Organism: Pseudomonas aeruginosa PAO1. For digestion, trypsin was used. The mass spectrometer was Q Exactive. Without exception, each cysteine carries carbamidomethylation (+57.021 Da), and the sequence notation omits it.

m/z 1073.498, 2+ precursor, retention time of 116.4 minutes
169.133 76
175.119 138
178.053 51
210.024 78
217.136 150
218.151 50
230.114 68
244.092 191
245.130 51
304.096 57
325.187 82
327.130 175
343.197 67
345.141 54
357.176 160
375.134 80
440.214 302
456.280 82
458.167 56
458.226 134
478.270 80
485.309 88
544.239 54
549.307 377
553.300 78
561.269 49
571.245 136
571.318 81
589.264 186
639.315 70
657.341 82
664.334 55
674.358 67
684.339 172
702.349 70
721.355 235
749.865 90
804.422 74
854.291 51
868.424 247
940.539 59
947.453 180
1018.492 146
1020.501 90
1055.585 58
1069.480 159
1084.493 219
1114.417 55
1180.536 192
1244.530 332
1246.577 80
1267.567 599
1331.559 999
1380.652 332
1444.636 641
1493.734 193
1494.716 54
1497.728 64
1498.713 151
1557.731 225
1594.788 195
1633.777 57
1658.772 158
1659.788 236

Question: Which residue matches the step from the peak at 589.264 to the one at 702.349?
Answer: Subtraction gives 113.085, which matches the residue mass of leucine or isoleucine (L/I) (113.084).

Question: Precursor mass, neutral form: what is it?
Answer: 2144.981 Da, i.e. (m/z − 1.00728) × 2.

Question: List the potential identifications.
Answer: LMDGATLLSCSEFGDAM[Oxidation]IAK
Confidence in the match: 99%

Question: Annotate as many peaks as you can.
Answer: 217.136 [a2]; 218.151 [y2]; 230.114 [int(GAT)]; 244.092 [int(DGA)]; 245.130 [b2]; 304.096 [int(MDG)]; 343.197 [int(GATL)]; 345.141 [int(DGAT)]; 375.134 [int(MDGA)]; 478.270 [y4]; 485.309 [y5-CH4SO]; 549.307 [y5]; 561.269 [a6]; 589.264 [b6]; 664.334 [y6]; 674.358 [a7]; 684.339 [b7-H2O]; 702.349 [b7]; 721.355 [y7]; 804.422 [y8-CH4SO]; 868.424 [y8]; 1020.501 [y10-CH4SO]; 1084.493 [y10]; 1180.536 [y11-CH4SO]; 1244.530 [y11]; 1267.567 [y12-CH4SO]; 1331.559 [y12]; 1380.652 [y13-CH4SO]; 1444.636 [y13]; 1493.734 [y14-CH4SO]; 1557.731 [y14]; 1658.772 [y15]; 1659.788 [y15 isotope]

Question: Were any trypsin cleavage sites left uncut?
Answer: None.

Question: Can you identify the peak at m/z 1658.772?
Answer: m/z 1658.772 is due to y15, that is, the last 15 residues (TLLSCSEFGDAMIAK), charge 1+.